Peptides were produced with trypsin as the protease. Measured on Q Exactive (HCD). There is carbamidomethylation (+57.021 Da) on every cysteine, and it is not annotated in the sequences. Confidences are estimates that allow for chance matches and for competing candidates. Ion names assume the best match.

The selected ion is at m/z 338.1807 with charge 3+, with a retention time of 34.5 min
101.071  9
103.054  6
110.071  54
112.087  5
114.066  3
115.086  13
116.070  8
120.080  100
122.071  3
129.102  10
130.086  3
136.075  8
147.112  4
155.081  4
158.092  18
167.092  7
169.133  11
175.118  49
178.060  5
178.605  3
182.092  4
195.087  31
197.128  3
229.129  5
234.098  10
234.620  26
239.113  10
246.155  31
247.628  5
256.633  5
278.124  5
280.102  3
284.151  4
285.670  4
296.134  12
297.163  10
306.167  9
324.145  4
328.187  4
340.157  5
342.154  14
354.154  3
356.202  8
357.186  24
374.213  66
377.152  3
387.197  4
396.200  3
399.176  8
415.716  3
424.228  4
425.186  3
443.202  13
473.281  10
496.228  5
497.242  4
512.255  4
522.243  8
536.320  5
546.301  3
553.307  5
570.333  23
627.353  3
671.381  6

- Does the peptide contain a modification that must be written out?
  No, nothing to report.

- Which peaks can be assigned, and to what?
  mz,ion
101.071,immonium Q
110.071,immonium H
112.087,immonium R-NH3
120.080,immonium F
158.092,y1-NH3
167.092,int. GH-CO
169.133,int. PV-CO
175.118,y1
195.087,int. GH
197.128,int. PV
229.129,y2-NH3
239.113,int. HT
246.155,y2
278.124,int. GHT-H2O
285.670,y5++
296.134,int. GHT
324.145,b3-H2O
342.154,b3
356.202,y3-H2O
357.186,y3-NH3
374.213,y3
424.228,y8-H2O++
443.202,b4
473.281,y4
522.243,b5-H2O
553.307,y5-NH3
570.333,y5
671.381,y6

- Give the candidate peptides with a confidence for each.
  FGHTPVQAR
Probability: 0.99
Other contenders: none close

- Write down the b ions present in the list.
  b3 and b4.